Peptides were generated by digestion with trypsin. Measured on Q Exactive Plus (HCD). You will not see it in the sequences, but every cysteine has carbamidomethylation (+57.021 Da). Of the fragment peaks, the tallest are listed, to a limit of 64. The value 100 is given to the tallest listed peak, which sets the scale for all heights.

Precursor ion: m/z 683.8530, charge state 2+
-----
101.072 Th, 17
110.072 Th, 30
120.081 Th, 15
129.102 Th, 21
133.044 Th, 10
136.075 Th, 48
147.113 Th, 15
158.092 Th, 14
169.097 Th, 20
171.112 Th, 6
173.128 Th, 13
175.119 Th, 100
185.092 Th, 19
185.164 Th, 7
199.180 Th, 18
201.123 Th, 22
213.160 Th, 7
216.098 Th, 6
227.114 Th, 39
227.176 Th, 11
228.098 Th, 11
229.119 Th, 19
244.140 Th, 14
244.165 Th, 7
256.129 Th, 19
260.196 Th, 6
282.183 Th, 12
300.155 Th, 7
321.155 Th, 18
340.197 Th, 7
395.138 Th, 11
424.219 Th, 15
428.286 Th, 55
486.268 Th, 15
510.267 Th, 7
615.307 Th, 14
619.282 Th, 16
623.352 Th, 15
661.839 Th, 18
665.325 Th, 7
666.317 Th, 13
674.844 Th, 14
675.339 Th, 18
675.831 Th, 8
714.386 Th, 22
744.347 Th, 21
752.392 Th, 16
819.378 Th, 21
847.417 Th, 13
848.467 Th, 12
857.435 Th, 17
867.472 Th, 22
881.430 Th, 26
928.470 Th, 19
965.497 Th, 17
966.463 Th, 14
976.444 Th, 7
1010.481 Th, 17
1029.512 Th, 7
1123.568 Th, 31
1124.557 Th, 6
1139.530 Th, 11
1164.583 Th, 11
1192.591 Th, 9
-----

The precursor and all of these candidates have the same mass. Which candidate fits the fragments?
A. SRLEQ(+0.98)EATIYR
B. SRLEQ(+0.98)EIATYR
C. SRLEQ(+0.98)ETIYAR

B. Totals of matched b and y ions: 12 for A, 15 for B and 11 for C.

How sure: high
Peak labels:
ion	m/z
imm. Y	136.075
y1-NH3	158.092
y1	175.119
b2-NH3	227.114
b2	244.140
y2-NH3	321.155
b3-NH3	340.197
b4	486.268
y4	510.267
b5	615.307
y5	623.352
precursor-H2O 2+	674.844
precursor-NH3 2+	675.339
b6	744.347
y6	752.392
b7	857.435
y7	881.430
b8	928.470
y8	1010.481
b9	1029.512
y9	1123.568
a10	1164.583
b10	1192.591